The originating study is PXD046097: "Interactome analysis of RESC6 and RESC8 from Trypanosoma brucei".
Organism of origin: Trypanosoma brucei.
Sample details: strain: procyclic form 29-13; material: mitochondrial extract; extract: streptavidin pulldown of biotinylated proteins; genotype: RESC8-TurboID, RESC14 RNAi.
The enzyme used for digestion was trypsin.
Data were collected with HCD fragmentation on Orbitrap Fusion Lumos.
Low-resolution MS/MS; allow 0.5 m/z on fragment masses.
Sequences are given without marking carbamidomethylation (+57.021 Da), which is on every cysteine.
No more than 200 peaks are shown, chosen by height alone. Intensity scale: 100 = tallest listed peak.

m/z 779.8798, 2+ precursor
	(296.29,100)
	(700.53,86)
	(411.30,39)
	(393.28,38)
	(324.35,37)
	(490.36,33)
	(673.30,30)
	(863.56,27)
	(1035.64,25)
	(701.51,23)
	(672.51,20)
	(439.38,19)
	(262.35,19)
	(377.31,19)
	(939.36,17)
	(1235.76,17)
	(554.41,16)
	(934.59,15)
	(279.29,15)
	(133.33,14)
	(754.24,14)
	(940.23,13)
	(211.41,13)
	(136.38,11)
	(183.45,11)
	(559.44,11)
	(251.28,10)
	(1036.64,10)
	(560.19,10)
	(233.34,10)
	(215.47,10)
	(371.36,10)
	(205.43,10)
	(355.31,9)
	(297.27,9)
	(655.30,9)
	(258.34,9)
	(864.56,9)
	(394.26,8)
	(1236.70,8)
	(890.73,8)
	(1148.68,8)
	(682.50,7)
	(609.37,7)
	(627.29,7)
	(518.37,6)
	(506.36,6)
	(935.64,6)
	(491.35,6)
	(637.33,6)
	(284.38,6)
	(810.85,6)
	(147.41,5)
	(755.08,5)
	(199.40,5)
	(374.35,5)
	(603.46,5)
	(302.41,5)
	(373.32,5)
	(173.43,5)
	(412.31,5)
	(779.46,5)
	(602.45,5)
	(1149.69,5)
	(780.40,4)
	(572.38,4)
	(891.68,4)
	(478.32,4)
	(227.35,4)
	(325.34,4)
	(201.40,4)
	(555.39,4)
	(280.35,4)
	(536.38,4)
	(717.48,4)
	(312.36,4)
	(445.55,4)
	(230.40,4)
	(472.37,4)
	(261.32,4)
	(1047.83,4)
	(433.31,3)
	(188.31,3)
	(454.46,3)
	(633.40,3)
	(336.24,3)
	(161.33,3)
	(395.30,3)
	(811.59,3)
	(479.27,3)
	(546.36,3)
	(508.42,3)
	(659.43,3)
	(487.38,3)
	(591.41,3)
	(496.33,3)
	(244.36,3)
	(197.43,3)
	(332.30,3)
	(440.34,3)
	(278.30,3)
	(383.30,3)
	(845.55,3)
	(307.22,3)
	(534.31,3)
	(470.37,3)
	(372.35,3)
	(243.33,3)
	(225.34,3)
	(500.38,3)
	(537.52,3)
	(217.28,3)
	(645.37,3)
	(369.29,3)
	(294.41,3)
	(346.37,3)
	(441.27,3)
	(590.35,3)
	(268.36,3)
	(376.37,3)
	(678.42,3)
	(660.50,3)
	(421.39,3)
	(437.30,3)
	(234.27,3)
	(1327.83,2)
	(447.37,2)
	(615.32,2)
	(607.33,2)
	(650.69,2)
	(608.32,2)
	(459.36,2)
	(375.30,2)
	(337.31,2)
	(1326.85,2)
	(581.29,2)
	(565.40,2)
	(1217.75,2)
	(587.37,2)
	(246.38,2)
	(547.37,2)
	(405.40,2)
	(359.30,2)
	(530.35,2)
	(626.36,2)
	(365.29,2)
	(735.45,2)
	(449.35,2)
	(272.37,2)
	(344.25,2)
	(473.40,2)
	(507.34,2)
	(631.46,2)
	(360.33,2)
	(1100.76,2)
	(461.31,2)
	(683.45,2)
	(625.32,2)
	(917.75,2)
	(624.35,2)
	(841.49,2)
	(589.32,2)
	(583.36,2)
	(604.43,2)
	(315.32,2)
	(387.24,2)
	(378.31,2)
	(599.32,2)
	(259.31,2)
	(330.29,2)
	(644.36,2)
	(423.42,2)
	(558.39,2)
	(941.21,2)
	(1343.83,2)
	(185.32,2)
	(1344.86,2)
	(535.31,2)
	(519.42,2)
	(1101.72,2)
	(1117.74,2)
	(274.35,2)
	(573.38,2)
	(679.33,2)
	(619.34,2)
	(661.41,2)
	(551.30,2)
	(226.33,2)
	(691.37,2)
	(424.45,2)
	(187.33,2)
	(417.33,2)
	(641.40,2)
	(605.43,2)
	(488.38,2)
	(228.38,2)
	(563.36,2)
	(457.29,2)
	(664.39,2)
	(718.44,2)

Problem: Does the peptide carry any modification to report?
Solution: No, there is none to report.

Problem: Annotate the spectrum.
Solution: y2 +DK at 262.35; y3 +D at 377.31; y4 +L at 490.36; y5 +I at 603.46; y6 +P at 700.53; y7 +Y at 863.56; y8 +A at 934.59; y9 +T at 1035.64; y10 +L at 1148.68; y11 +S at 1235.76; b2 +CY at 324.35; b3 +S at 411.30; b5 +LT at 625.32; y3-H2O at 359.30; y4-H2O at 472.37; y6-H2O at 682.50; y7-H2O at 845.55; y11-H2O at 1217.75; b3-H2O at 393.28; b4-H2O at 506.36; b5-H2O at 607.33; b6-H2O at 678.42; b7-H2O at 841.49; a2 at 296.29; a3 at 383.30; a4 at 496.33; imm. Y at 136.38; y3 iso1 at 378.31; b3-H2O iso1 at 394.26; b3 iso1 at 412.31; y4 iso1 at 491.35; b4-H2O iso1 at 507.34; y5 iso1 at 604.43; y6 iso1 at 701.51; y7 iso1 at 864.56; y8 iso1 at 935.64; y9 iso1 at 1036.64; y10 iso1 at 1149.69; y11 iso1 at 1236.70

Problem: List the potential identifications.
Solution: CYSLTAYPILDDK
Confidence: 99%

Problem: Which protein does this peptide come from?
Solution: Cytochrome c oxidase subunit V, putative (Tb09.160.1820, Q38FK9), residues 92 to 104.

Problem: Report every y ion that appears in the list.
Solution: y2, y3, y4, y5, y6, y7, y8, y9, y10 and y11.

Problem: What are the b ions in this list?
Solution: b2, b3 and b5.